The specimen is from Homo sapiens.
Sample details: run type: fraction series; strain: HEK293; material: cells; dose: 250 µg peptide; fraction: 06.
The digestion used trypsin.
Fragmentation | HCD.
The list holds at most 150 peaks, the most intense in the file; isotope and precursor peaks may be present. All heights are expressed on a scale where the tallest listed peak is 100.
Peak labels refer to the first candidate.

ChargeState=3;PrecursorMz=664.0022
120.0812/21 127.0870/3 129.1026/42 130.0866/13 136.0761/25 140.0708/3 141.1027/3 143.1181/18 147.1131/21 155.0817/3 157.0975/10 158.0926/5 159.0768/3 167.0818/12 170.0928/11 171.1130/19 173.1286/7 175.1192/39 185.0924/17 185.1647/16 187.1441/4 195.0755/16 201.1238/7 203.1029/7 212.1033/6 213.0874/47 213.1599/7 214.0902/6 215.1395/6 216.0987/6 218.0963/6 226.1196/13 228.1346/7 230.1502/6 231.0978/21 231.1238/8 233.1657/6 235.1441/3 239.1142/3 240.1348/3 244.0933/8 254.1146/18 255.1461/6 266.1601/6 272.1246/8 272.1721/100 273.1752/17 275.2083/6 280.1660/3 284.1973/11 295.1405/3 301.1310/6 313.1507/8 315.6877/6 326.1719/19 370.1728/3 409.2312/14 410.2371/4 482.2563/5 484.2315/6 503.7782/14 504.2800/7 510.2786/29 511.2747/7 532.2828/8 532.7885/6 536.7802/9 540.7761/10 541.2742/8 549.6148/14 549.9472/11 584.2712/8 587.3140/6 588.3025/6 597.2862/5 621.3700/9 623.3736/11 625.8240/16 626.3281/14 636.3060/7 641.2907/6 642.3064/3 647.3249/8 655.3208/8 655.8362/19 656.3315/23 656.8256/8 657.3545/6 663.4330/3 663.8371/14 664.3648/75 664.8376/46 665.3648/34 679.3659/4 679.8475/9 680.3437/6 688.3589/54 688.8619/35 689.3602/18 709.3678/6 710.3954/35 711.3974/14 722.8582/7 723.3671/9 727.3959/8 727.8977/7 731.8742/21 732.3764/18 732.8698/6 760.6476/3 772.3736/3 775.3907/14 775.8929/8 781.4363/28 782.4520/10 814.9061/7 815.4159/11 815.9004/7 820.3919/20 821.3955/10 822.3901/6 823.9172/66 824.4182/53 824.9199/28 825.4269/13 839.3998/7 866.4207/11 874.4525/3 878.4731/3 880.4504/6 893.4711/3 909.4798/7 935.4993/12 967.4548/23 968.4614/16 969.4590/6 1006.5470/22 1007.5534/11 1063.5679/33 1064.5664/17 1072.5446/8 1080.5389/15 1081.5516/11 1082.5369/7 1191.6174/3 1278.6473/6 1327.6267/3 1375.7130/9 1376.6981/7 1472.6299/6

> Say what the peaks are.
m/z 175.1192: y_1
m/z 272.1721: y_2
m/z 409.2312: y_3
m/z 510.2786: y_4
m/z 710.3954: y_6
m/z 781.4363: y_7
m/z 1006.5470: y_9
m/z 503.7782: y_9 2+
m/z 1063.5679: y_10
m/z 532.2828: y_10 2+
m/z 1191.6174: y_11
m/z 1278.6473: y_12
m/z 1375.7130: y_13
m/z 688.3589: y_13 2+
m/z 731.8742: y_14 2+
m/z 775.3907: y_15 2+
m/z 823.9172: y_16 2+
m/z 549.6148: y_16 3+
m/z 880.4504: y_17 2+
m/z 231.0978: b_2
m/z 158.0926: y_1-NH3
m/z 255.1461: y_2-NH3
m/z 587.3140: y_11-H2O 2+
m/z 679.8475: y_13-NH3 2+
m/z 723.3671: y_14-NH3 2+
m/z 814.9061: y_16-H2O 2+
m/z 213.0874: b_2-H2O
m/z 326.1719: b_3-H2O
m/z 597.2862: b_6-H2O
m/z 203.1029: a_2
m/z 127.0870: int GP-CO
m/z 155.0817: int GP
m/z 157.0975: int PS-CO
m/z 159.0768: int AS
m/z 167.0818: int PS-H2O
m/z 173.1286: int SI-CO
m/z 185.0924: int PS
m/z 187.1441: int TL-CO
m/z 201.1238: int SI
m/z 215.1395: int TL
m/z 216.0987: int SQ
m/z 226.1196: int PQ
m/z 239.1142: int TH
m/z 254.1146: int PSS-H2O
m/z 272.1246: int PSS
m/z 295.1405: int PSQ-H2O
m/z 313.1507: int PSQ
m/z 370.1728: int PSQG
m/z 584.2712: int PSSPSQ
m/z 214.0902: b_2-H2O isotope
m/z 273.1752: y_2 isotope
m/z 410.2371: y_3 isotope
m/z 504.2800: y_9 2+ isotope
m/z 532.7885: y_10 2+ isotope
m/z 549.9472: y_16 3+ isotope
m/z 680.3437: y_13-NH3 2+ isotope
m/z 688.8619: y_13 2+ isotope
m/z 689.3602: y_13 2+ 2nd isotope
m/z 711.3974: y_6 isotope
m/z 732.3764: y_14 2+ isotope
m/z 775.8929: y_15 2+ isotope
m/z 824.4182: y_16 2+ isotope
m/z 824.9199: y_16 2+ 2nd isotope
m/z 825.4269: y_16 2+ 3rd isotope
m/z 1007.5534: y_9 isotope
m/z 1064.5664: y_10 isotope

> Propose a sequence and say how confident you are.
ETLPSSPSQGPQASITHPR
Match confidence: 0.99
Could also be: n/a